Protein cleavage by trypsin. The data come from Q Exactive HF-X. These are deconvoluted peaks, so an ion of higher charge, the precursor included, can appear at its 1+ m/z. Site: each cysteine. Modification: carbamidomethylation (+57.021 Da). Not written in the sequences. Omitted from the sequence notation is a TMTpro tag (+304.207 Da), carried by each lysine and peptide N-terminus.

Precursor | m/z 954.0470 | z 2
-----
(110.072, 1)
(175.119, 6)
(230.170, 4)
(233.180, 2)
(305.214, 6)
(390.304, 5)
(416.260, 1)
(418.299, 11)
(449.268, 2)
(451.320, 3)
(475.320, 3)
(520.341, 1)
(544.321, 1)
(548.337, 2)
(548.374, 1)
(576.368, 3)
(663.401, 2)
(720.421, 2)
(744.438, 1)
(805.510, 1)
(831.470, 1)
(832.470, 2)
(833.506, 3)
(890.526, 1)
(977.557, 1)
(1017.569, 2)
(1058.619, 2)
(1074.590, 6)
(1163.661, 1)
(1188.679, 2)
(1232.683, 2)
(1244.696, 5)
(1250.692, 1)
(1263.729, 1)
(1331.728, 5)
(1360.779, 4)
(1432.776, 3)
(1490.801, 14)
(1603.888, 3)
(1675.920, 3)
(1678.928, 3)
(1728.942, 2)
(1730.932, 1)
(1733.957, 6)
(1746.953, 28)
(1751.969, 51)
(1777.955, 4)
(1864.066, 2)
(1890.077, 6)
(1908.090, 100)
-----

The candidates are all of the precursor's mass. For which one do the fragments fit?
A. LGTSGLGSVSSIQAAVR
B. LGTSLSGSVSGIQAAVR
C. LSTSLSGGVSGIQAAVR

Answer: A (LGTSGLGSVSSIQAAVR).

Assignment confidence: very strong
Explained peaks:
* 418.299 = b1
* 1074.590 = y11
* 305.214 = whole tag
* 175.119 = y1
* 1331.728 = y14
* 390.304 = a1
* 1244.696 = y13
* 833.506 = b6
* 576.368 = b3
* 1432.776 = y15
* 475.320 = b2
* 720.421 = b5
* 1058.619 = b9-18
* 663.401 = b4
* 1017.569 = y10
* 1232.683 = b11-18
* 977.557 = b8
* 1163.661 = b10
* 890.526 = b7
* 744.438 = y7
* 805.510 = a6
* 831.470 = y8
* 548.374 = a3
* 544.321 = y5
* 416.260 = y4
* 1250.692 = b11